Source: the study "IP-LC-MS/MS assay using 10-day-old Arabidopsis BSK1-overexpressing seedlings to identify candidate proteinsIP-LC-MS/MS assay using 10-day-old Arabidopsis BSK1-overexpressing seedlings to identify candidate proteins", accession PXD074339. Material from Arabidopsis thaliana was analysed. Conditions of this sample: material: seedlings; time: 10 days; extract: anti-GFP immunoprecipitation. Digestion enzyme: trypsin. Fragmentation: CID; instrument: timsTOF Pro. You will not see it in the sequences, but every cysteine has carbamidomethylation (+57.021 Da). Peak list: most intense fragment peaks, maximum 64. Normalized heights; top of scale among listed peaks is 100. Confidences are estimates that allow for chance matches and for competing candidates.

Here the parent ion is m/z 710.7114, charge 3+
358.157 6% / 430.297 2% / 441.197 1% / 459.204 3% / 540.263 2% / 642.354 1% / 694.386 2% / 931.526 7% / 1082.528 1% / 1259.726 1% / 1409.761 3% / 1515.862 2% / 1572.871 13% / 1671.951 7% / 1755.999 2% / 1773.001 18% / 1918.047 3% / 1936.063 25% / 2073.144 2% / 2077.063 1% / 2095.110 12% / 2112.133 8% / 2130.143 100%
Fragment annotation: 430.297: y3 +RVR | 931.526: y7 | 694.386: y11++ | 1515.862: y12 +K | 1572.871: y13 +G | 1671.951: y14 +V | 1773.001: y15 +T | 1936.063: y16 +Y | 2073.144: y17 +H | 358.157: b3 +GHY | 459.204: b4 +T | 1918.047: y16-H2O | 441.197: b4-H2O | 540.263: b5-H2O | 2130.143: precursor
Suggested sequence: GHYTVGKEIVDLCLDRVR
Confidence in the match: 90%
Other candidates: nothing close
Formula: C92H152N28O28S
Calculated monoisotopic mass: 2129.1052 Da
Precursor neutral mass: 2129.112 Da